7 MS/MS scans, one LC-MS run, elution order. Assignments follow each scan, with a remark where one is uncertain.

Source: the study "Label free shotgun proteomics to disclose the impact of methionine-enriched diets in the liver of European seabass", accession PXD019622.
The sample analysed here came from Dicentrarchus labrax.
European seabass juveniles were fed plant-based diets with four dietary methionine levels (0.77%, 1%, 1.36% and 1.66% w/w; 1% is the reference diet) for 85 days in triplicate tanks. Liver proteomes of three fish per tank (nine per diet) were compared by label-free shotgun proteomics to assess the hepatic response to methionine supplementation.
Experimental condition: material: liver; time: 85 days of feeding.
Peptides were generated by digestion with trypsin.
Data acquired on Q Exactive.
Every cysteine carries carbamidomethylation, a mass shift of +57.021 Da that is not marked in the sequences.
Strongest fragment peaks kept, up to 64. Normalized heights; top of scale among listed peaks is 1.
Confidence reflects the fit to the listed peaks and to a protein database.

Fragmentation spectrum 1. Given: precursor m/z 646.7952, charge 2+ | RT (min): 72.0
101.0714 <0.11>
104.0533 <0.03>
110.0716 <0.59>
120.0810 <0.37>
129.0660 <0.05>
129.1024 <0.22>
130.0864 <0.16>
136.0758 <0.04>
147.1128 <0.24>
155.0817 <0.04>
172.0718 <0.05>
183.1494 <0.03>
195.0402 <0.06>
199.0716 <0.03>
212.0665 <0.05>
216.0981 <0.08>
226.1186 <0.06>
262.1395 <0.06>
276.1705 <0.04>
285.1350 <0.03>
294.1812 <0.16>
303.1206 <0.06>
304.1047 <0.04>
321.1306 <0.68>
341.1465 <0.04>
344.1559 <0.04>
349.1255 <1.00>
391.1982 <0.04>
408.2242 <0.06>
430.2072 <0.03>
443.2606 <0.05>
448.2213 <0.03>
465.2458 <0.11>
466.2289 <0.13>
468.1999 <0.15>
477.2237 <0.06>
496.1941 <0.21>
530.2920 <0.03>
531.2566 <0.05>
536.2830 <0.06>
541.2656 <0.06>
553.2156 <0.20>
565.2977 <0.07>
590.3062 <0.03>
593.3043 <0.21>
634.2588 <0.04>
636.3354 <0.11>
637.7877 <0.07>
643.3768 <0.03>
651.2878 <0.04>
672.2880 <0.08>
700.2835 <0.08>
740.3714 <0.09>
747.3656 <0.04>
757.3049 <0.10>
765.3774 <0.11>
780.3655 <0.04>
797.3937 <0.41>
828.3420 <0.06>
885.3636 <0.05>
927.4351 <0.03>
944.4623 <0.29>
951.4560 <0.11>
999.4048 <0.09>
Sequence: N(-nh3)NHFGFGAGNFK
Probability: 35%
Also possible: NN(-nh3)HFGFGAGNFK (prob. 35%); none of these (prob. 30%)
Same sequence; the site is what is uncertain.
Ions assigned, taking the likeliest candidate: 101.0714 = internal-GA-CO; 110.0716 = Imm-H; 120.0810 = Imm-F; 129.0660 = internal-GA; 129.1024 = y1-H2O; 130.0864 = y1-NH3; 147.1128 = y1; 172.0718 = internal-GN; 195.0402 = b2-NH3; 212.0665 = b2; 276.1705 = y2-H2O; 285.1350 = internal-HF; 294.1812 = y2; 321.1306 = a3; 349.1255 = b3; 391.1982 = y3-NH3; 408.2242 = y3; 448.2213 = y4-NH3; 465.2458 = y4; 468.1999 = a4; 496.1941 = b4; 536.2830 = y5; 541.2656 = y10²⁺; 553.2156 = b5; 593.3043 = y6; 637.7877 = p-H2O²⁺; 672.2880 = a6; 700.2835 = b6; 740.3714 = y7; 757.3049 = b7; 780.3655 = y8-NH3; 797.3937 = y8; 828.3420 = b8; 885.3636 = b9; 927.4351 = y9-NH3; 944.4623 = y9; 999.4048 = b10

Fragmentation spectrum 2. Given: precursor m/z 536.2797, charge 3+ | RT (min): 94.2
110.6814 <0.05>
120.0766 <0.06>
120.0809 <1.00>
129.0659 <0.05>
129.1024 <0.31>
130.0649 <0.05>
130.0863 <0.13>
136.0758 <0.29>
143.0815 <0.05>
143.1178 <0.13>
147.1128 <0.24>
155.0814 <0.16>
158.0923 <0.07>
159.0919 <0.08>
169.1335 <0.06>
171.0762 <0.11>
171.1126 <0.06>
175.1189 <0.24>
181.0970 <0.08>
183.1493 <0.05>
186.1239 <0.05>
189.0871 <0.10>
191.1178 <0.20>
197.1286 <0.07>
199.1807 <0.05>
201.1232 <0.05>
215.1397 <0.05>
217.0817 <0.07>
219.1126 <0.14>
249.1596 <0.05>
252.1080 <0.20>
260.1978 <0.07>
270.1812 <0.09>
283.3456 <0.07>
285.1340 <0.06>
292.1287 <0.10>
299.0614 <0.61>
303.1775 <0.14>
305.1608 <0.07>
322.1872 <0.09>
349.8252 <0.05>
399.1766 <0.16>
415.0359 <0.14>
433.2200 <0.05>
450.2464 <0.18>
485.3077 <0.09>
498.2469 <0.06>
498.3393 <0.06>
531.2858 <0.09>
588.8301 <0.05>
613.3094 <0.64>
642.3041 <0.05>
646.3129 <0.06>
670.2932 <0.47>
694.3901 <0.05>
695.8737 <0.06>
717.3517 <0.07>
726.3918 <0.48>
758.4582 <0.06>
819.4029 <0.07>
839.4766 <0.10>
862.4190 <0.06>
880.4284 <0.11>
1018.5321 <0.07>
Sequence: NHFVDGPLLYQFR picked at isotope +1
Probability: 99%
Also possible: none close
Chemical formula: C76H108N20O19 | Matched intensity: 52%
Ions assigned: 120.0809 = Imm-F; 136.0758 = Imm-Y; 155.0814 = internal-GP; 158.0923 = y1-NH3; 175.1189 = y1; 252.1080 = b2; 285.1340 = internal-HF; 292.1287 = internal-YQ; 305.1608 = y2-NH3; 322.1872 = y2; 399.1766 = b3; 433.2200 = y3-NH3; 450.2464 = y3; 498.2469 = b4; 613.3094 = y4; 670.2932 = b6; 726.3918 = y5; 839.4766 = y6; 862.4190 = b8-H2O; 880.4284 = b8

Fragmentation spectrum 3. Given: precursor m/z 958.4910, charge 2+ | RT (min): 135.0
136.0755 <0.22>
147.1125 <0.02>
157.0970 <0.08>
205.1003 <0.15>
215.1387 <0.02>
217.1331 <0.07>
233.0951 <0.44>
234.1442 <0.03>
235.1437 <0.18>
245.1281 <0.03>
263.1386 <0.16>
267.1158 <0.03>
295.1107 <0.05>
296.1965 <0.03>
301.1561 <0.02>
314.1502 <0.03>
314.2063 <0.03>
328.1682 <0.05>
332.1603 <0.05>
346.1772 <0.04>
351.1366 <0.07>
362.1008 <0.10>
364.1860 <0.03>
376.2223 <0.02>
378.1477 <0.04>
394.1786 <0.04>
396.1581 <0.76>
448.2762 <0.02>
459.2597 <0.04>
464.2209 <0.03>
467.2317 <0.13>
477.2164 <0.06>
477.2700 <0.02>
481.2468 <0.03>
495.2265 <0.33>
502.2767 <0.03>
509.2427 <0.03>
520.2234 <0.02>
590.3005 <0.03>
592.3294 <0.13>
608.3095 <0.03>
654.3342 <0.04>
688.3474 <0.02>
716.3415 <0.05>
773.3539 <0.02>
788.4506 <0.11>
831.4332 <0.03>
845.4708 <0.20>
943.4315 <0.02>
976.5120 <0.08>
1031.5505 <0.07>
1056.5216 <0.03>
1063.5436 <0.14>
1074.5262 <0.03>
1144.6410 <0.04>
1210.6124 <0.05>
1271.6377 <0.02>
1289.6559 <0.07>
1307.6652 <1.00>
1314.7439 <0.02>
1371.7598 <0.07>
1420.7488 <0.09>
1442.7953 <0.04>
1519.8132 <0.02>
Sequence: TMYVIPFSMGPVGSTLSK picked at isotope +1
Probability: 99%
Also possible: none close
Chemical formula: C87H139N19O25S2 | Matched intensity: 83%
Ions assigned: 136.0755 = Imm-Y; 147.1125 = y1; 157.0970 = internal-VG; 205.1003 = a2; 215.1387 = internal-TL; 217.1331 = internal-PF-CO; 233.0951 = b2; 234.1442 = y2; 235.1437 = internal-YV-CO; 245.1281 = internal-PF; 263.1386 = internal-YV; 267.1158 = internal-MY-CO; 295.1107 = internal-MY; 314.1502 = internal-PFS-H2O; 332.1603 = internal-PFS; 376.2223 = internal-YVI; 378.1477 = b3-H2O; 394.1786 = internal-MYV; 396.1581 = b3; 448.2762 = y4; 467.2317 = a4; 477.2164 = b4-H2O; 495.2265 = b4; 520.2234 = internal-PFSMG; 590.3005 = b5-H2O; 592.3294 = y6; 608.3095 = b5; 654.3342 = y13²⁺; 788.4506 = y8; 845.4708 = y9; 976.5120 = y10; 1063.5436 = y11; 1210.6124 = y12; 1289.6559 = y13-H2O; 1307.6652 = y13; 1420.7488 = y14; 1519.8132 = y15

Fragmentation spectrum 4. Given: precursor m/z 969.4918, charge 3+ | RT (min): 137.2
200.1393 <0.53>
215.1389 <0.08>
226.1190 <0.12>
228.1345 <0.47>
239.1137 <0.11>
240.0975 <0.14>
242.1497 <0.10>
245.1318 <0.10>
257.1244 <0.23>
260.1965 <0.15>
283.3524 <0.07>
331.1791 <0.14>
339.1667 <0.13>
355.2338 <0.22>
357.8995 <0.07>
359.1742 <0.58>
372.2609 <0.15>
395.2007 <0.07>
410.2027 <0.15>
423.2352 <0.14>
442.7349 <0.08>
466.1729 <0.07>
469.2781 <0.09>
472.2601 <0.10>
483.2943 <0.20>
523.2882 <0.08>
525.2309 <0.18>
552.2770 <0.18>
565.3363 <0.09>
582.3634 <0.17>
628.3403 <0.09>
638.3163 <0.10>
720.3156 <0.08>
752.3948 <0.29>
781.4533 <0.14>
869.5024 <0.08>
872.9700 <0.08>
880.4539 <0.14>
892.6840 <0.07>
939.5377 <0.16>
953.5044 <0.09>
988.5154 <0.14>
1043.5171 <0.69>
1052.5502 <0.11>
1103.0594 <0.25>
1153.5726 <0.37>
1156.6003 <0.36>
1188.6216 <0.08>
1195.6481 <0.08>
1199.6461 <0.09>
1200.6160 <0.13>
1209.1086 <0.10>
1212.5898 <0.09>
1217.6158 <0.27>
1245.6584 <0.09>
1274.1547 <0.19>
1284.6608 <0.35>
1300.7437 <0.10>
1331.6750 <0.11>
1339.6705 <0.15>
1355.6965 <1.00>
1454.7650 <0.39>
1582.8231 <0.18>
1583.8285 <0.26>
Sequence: NLMLQTTEETIEKEFNSLRPGAVER picked at isotope +1
Probability: 90%
Also possible: none close
Chemical formula: C124H205N35O43S | Matched intensity: 36%
Ions assigned: 200.1393 = a2; 226.1190 = internal-PGA; 228.1345 = b2; 331.1791 = a3; 359.1742 = b3; 472.2601 = b4; 628.3403 = y6; 872.9700 = y15²⁺; 1043.5171 = y18-H2O²⁺; 1052.5502 = y18²⁺; 1103.0594 = y19²⁺; 1153.5726 = y20²⁺; 1209.1086 = y21-NH3²⁺; 1217.6158 = y21²⁺; 1245.6584 = y11; 1274.1547 = y22²⁺; 1339.6705 = y23²⁺

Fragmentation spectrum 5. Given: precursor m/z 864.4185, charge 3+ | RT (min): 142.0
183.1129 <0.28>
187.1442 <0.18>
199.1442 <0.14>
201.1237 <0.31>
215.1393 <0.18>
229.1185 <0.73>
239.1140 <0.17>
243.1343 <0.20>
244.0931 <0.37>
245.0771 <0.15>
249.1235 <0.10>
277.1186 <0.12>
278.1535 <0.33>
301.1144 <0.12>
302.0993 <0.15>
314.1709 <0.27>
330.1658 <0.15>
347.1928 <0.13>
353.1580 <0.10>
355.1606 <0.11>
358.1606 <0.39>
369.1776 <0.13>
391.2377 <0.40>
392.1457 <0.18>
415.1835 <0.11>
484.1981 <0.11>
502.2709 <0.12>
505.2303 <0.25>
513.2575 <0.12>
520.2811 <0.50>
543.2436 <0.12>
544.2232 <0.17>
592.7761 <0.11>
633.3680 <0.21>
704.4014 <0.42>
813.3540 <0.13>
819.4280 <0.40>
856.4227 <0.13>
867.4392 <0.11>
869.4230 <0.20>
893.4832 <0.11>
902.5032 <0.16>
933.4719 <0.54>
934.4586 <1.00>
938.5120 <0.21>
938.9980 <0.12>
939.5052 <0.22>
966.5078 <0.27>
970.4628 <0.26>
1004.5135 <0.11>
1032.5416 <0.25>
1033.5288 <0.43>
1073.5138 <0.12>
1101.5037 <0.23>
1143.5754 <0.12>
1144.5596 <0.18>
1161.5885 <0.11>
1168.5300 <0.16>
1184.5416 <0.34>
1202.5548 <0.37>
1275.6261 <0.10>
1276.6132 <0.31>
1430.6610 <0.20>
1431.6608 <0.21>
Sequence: LDEFITHNMTLDQVN(deam)DAIELMK
Probability: 95%
Also possible: none close
Chemical formula: C112H179N27O39S2 | Matched intensity: 73%
Ions assigned: 187.1442 = internal-IT-CO; 201.1237 = a2; 215.1393 = internal-IT; 229.1185 = b2; 239.1140 = internal-TH; 243.1343 = internal-IE; 244.0931 = internal-DQ; 245.0771 = internal-DE; 249.1235 = internal-EF-CO; 277.1186 = internal-EF; 278.1535 = y2; 302.0993 = internal-N(deam)DA; 314.1709 = internal-AIE; 330.1658 = a3; 353.1580 = internal-THN; 358.1606 = b3; 391.2377 = y3; 392.1457 = internal-DEF; 415.1835 = internal-N(deam)DAI; 484.1981 = internal-THNM; 502.2709 = y4-H2O; 505.2303 = b4; 520.2811 = y4; 592.7761 = b10-H2O²⁺; 633.3680 = y5; 704.4014 = y6; 819.4280 = y7; 856.4227 = b7; 934.4586 = y8; 970.4628 = b8; 1033.5288 = y9; 1073.5138 = a9; 1101.5037 = b9; 1143.5754 = y10-H2O; 1144.5596 = y10-NH3; 1161.5885 = y10; 1184.5416 = b10-H2O; 1202.5548 = b10; 1276.6132 = y11; 1430.6610 = b12; 1431.6608 = b12 iso1

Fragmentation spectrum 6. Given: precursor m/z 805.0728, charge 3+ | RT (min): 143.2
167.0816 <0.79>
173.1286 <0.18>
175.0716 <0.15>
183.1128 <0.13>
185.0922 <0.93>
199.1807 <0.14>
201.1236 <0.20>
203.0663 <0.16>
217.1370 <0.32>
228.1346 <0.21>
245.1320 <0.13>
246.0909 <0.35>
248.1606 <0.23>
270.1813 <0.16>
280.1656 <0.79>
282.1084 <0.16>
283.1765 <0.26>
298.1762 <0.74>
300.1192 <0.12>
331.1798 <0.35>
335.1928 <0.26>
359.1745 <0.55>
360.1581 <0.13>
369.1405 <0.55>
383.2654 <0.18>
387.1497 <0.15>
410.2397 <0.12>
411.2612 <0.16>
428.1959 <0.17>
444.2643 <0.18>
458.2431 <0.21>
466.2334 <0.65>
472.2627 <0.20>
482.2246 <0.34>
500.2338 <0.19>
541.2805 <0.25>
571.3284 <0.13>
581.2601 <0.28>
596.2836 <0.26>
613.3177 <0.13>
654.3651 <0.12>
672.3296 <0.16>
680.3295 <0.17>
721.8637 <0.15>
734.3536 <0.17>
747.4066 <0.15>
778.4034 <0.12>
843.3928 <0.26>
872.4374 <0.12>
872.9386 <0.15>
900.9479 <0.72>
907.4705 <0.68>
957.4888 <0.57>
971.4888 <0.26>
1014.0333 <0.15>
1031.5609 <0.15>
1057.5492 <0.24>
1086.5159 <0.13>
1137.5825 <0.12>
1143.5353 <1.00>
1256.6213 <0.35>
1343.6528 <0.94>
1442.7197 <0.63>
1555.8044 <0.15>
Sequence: MLDFGGLSN(deam)LQVTQPTIGMNFK picked at isotope +1
Probability: 30%
Also possible: MLDFGGLSNLQ(deam)VTQPTIGMNFK picked at isotope +1 (prob. 15%); MLDFGGLSNLQVTQ(deam)PTIGMNFK picked at isotope +1 (prob. 10%); MLDFGGLSNLQVTQPTIGMNFK picked at isotope +2 (prob. 5%); none of these (prob. 40%)
The 1 Da shift has two readings: isotope or deamidation.
Ions assigned, taking the likeliest candidate: 217.1370 = a2; 245.1320 = b2; 360.1581 = b3; 596.2836 = y5; 734.3536 = b7; 907.4705 = y8

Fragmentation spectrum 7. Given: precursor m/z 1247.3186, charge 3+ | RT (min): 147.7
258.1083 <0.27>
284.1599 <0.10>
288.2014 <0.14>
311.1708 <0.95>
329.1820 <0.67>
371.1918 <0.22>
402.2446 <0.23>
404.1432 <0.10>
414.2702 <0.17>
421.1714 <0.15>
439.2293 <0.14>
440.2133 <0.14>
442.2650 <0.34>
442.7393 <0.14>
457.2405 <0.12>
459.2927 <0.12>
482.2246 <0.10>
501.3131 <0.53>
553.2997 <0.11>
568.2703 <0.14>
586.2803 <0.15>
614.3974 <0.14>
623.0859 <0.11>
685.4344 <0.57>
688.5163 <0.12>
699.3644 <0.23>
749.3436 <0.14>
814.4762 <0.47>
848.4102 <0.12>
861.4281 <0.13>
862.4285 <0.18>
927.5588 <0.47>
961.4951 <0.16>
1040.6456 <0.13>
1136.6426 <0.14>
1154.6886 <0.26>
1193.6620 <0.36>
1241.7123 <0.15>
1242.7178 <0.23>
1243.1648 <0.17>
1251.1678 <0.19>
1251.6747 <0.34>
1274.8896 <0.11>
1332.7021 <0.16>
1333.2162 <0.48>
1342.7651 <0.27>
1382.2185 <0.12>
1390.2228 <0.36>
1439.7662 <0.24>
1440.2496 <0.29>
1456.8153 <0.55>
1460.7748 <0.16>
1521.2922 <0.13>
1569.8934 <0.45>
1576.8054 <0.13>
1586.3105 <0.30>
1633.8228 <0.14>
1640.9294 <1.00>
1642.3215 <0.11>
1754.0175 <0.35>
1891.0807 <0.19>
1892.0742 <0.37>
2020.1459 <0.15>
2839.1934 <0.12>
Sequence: ISQIQEYVDYN(deam)GGPGVQHIALNTSNIIEAIVNLR
Probability: 99%
Also possible: none close
Chemical formula: C165H263N45O54 | Matched intensity: 74%
Ions assigned: 258.1083 = internal-QE; 288.2014 = y2; 311.1708 = b3-H2O; 329.1820 = b3; 371.1918 = internal-IQE; 402.2446 = y3; 414.2702 = a4; 421.1714 = internal-QEY; 442.2650 = b4; 457.2405 = internal-SQIQ; 501.3131 = y4; 553.2997 = b5-NH3; 614.3974 = y5; 685.4344 = y6; 699.3644 = b6; 814.4762 = y7; 862.4285 = b7; 927.5588 = y8; 961.4951 = b8; 1040.6456 = y9; 1136.6426 = y21²⁺; 1154.6886 = y10; 1193.6620 = y23²⁺; 1241.7123 = y11; 1251.1678 = y24²⁺; 1251.6747 = y24²⁺ iso1; 1332.7021 = y25²⁺; 1342.7651 = y12; 1390.2228 = y26²⁺; 1439.7662 = y27²⁺; 1456.8153 = y13; 1521.2922 = y28²⁺; 1569.8934 = y14; 1576.8054 = y29-H2O²⁺; 1640.9294 = y15; 1754.0175 = y16; 1891.0807 = y17; 1892.0742 = y17 iso1